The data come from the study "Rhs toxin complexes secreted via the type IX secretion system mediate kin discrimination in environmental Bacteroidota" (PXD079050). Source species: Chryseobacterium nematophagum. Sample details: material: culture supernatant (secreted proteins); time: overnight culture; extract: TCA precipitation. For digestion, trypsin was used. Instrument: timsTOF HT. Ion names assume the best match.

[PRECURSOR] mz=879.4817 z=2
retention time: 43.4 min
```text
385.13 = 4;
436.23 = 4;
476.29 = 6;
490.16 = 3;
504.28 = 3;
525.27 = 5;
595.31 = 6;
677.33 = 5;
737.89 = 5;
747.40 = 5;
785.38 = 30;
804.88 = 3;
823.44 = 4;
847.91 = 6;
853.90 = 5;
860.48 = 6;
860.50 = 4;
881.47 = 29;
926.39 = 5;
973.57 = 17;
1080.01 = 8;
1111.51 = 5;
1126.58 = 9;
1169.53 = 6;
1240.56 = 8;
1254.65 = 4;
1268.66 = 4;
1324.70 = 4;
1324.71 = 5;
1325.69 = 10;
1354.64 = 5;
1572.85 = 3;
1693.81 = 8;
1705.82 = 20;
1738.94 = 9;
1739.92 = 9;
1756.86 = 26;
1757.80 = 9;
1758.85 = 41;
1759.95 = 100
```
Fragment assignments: y4 (525.27), y6 +PY (785.38), y9 +DII (1126.58), y10 +K (1254.65), y12++ +GY (737.89), b5 (504.28), b7 +KD (747.40), b8 +I (860.50), b9 +I (973.57), a5 (476.29)
ID: LGIGYKDIIPYYSQK
Match confidence: 99%
Alternative assignments: nothing close
Formula: C84H128N18O23; Monoisotopic mass: 1756.9400 Da; Precursor mass error: +5.0 ppm; Intensity explained: 20%; Bond coverage: 7 of 14; Protein's organism: Chryseobacterium nematophagum; Observed mass: 1756.949 Da; Residues whose order the peaks leave open: L1-I3, G4-Y5, P10-Y11, Y12-K15
Further peaks fit a co-eluting peptide: SHC(cam)IAEVEKDAIPENLPPLTADFAEDKDVC(cam)K, 4+, precursor 878.67. Ions: b3 (385.13), y9 (1111.51), b11 (1240.56), y15 (1705.82)